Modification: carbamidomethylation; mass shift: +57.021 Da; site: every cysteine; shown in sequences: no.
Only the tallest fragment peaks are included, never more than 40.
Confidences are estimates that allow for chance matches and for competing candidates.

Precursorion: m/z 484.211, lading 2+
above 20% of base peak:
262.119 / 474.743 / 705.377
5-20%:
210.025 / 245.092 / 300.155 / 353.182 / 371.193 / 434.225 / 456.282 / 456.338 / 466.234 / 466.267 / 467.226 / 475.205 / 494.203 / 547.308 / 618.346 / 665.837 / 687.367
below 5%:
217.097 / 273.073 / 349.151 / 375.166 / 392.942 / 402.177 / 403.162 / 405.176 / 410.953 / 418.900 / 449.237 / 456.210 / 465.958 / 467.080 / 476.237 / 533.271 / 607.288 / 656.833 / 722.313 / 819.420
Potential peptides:
1. TGSDLGM[Oxidation]DR (prob. 90%)
Bond coverage: 4 of 8
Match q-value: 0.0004
Species: Staphylococcus aureus
Order not shown by the fragments: T1-G2, G6-R9
Marked peaks: y7^2 = 405.176, b5-18 = 456.210, p-18^2 = 475.205, y4 = 494.203, y5 = 607.288, y6 = 722.313

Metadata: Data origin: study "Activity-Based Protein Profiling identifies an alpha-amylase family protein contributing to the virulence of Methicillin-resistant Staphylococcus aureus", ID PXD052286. Sample organism: Staphylococcus aureus. Sample conditions: strain: USA300 JE2; material: cells; medium: tryptic soy agar with 100 mM MgCl2; time: 24 h growth; extract: streptavidin enrichment of probe-labelled proteins. The peptides result from digestion with trypsin. Data were collected with CID fragmentation on LTQ Orbitrap.